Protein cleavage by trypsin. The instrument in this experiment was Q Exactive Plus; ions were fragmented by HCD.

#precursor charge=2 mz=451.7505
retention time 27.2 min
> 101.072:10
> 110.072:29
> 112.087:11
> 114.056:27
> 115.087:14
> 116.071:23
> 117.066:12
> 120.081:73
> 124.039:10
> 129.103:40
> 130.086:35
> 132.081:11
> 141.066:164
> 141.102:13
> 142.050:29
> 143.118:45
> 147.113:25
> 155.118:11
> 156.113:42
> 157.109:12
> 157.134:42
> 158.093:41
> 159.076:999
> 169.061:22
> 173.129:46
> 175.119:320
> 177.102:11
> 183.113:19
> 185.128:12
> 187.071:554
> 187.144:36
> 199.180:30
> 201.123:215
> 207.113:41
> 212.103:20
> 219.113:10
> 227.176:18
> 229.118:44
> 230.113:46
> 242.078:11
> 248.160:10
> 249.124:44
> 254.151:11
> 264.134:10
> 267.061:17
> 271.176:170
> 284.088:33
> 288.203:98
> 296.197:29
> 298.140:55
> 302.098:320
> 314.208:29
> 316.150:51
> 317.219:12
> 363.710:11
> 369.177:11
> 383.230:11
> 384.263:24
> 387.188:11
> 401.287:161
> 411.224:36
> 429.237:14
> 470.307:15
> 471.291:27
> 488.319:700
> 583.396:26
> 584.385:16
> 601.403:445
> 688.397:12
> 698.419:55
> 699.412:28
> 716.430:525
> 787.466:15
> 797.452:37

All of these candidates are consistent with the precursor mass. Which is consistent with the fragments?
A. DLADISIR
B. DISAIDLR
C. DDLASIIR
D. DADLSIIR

The answer is D. The number of matched b and y ions is 5 for A, 6 for B, 5 for C and 9 for D.

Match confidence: very high
Ion assignments: imm(R-NH3) 112.087, y1-H2O 157.109, y1-NH3 158.093, a2 159.076, b2-H2O 169.061, LS-CO internal 173.129, y1 175.119, LS-H2O internal 183.113, b2 187.071, II-CO internal 199.180, LS internal 201.123, II internal 227.176, DL internal 229.118, y2-NH3 271.176, b3-H2O 284.088, y2 288.203, LSI-H2O internal 296.197, DLS-H2O internal 298.140, b3 302.098, LSI internal 314.208, DLS internal 316.150, y3-NH3 384.263, ADLS internal 387.188, y3 401.287, DLSI internal 429.237, y4-H2O 470.307, y4-NH3 471.291, y4 488.319, y5-H2O 583.396, y5 601.403, y6-H2O 698.419, y6 716.430, y7 787.466